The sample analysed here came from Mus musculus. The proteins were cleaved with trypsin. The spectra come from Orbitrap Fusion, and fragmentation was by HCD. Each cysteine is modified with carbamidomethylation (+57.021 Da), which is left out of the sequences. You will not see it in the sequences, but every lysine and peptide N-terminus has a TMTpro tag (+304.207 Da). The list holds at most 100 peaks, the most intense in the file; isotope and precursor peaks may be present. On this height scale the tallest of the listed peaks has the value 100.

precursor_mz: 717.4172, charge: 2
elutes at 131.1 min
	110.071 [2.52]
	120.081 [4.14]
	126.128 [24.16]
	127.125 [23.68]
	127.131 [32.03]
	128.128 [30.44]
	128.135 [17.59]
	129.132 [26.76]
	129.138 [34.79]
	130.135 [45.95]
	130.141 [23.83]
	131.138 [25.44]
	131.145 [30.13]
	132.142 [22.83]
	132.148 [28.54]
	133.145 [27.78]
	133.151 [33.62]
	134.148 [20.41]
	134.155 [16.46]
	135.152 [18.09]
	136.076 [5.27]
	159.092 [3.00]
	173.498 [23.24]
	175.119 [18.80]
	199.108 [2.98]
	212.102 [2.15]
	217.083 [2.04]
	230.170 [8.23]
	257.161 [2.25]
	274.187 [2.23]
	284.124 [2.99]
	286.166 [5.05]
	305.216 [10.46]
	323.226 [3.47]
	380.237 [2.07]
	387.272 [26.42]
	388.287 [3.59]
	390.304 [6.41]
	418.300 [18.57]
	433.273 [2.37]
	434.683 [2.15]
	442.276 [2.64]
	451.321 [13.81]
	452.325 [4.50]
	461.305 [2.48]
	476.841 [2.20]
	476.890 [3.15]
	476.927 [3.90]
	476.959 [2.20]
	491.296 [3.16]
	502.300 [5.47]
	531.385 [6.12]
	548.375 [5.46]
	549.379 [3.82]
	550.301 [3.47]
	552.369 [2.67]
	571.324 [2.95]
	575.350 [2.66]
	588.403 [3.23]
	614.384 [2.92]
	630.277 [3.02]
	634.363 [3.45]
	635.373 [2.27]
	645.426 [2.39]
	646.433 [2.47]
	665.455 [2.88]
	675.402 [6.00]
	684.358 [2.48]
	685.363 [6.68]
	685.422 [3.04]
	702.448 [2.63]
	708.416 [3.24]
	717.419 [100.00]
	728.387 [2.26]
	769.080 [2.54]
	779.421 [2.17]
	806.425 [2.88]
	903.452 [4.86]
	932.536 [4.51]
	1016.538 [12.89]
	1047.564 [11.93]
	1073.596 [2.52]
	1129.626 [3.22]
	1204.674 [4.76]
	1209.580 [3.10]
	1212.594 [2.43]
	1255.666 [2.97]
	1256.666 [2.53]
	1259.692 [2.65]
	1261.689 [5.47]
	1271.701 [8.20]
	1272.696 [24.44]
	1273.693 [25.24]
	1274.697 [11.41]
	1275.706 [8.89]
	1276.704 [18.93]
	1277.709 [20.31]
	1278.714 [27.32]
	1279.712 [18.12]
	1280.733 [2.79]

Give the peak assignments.
717.419	precursor(2+)
130.135	reporter
129.138	reporter
133.151	reporter
127.131	reporter
128.128	reporter
131.145	reporter
132.148	reporter
133.145	reporter
129.132	reporter
387.272	y_3
131.138	reporter
126.128	reporter
130.141	reporter
127.125	reporter
132.142	reporter
134.148	reporter
175.119	y_1
418.300	b_1
135.152	reporter
128.135	reporter
134.155	reporter
1016.538	y_9
1047.564	b_7
305.216	cleaved tag
390.304	a_1
531.385	b_2
502.300	y_4
903.452	y_8
932.536	b_6
708.416	precursor-18(2+)
588.403	b_3
685.422	b_4-17
702.448	b_4
257.161	y_2-17
274.187	y_2

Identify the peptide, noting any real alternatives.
{"IIGNTEN(+0.98)LVR": "almost certain"}

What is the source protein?
Phosphoserine aminotransferase (Psat1, Q99K85), residues 52 to 61.

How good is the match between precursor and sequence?
The calculated value is m/z 717.4178, and the resulting error is -0.8 ppm.